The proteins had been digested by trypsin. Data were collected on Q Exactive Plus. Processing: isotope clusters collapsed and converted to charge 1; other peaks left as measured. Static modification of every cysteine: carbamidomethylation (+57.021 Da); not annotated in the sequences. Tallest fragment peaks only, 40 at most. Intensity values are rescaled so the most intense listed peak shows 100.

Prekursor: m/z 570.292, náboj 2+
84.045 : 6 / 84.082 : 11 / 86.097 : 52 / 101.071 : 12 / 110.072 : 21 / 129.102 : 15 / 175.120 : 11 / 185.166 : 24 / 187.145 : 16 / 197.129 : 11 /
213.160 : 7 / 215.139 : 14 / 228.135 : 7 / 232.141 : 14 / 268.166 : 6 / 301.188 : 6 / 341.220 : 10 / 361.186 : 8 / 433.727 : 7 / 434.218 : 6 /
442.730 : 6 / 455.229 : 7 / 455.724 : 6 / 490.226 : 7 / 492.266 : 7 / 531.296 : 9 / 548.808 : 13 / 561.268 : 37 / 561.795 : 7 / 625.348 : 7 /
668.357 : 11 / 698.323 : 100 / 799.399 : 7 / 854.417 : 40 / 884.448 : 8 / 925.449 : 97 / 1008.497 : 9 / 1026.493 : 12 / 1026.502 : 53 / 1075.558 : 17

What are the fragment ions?
175.120 y(1); 232.141 y(2); 361.186 y(3); 490.226 y(4); 561.268 y(5); 698.323 y(6); 854.417 y(8); 925.449 y(9); 1026.493 y(10); 215.139 b(2); 1008.497 y(10)-H2O; 197.129 b(2)-H2O; 268.166 b(3)-H2O; 187.145 a(2); 228.135 int. AGV; 84.045 Imm-E-H2O; 86.097 Imm-L/I; 110.072 Imm-H

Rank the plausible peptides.
* ITAGVHAEEGR | 99%

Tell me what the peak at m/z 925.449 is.
Assignment for m/z 925.449: y(9), i.e. the last 9 residues (AGVHAEEGR), charge 1+.

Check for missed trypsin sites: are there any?
No missed sites.